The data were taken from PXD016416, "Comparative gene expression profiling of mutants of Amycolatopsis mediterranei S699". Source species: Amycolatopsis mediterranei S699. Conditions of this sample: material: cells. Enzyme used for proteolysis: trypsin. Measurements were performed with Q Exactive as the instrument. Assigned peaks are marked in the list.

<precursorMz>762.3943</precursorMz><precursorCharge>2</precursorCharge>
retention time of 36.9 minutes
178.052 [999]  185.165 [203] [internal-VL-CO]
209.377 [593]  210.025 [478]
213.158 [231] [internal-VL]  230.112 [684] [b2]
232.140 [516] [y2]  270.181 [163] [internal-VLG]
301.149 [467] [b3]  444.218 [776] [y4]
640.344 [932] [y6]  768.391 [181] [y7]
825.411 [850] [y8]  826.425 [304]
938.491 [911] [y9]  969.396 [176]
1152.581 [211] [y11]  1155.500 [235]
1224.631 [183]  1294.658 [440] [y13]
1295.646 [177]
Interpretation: TQAADVLGQPVPDGR (99%)
PTMs: none
Chemical formula: C64H106N20O23
Precursor mass error: +0.1 ppm
Matched intensity: 68%
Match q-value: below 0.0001
From protein: 6-deoxyerythronolide-B synthase (RAM_03155, A0A9R0NR57)
Location: 551-565
Neutral mass: 1522.774 Da
Order not shown by the fragments: T1-Q2, D5-V6, P10-V11, P12-D13, G14-R15